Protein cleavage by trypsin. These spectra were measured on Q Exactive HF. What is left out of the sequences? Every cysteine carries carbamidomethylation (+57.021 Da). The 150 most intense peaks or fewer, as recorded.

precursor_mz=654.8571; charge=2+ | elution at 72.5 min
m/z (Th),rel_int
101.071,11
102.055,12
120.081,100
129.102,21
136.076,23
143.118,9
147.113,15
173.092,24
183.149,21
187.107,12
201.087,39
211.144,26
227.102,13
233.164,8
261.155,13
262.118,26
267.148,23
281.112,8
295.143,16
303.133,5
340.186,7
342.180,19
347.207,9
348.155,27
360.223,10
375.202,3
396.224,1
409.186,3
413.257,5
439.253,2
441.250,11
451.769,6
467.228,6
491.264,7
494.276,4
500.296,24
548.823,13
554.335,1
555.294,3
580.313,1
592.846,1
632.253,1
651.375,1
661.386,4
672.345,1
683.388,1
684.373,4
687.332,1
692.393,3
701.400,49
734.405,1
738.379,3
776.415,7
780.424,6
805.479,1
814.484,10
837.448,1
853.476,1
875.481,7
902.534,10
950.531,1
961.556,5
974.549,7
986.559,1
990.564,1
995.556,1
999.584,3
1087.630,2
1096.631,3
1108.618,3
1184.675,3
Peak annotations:
102.055 immonium E
120.081 immonium F
129.102 y(1)-H2O
147.113 y(1)
173.092 a(2)
183.149 IP-CO internal
201.087 b(2)
211.144 IP internal
261.155 y(2)
267.148 FF-CO internal
295.143 FF internal
348.155 b(3)
360.223 y(3)
441.250 PLMV internal
491.264 y(4)
555.294 PLMVN internal
684.373 y(6)-NH3
701.400 y(6)
814.484 y(7)
961.556 y(8)
1108.618 y(9)
Proposed peptides:
#1 AEFFIPLMVNK: 0.99
Theoretical neutral mass: 1307.6948 Da
Share of listed intensity explained: 60%
Cleavages seen: 8 of 10
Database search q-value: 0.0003
Precursor neutral mass: 1307.700 Da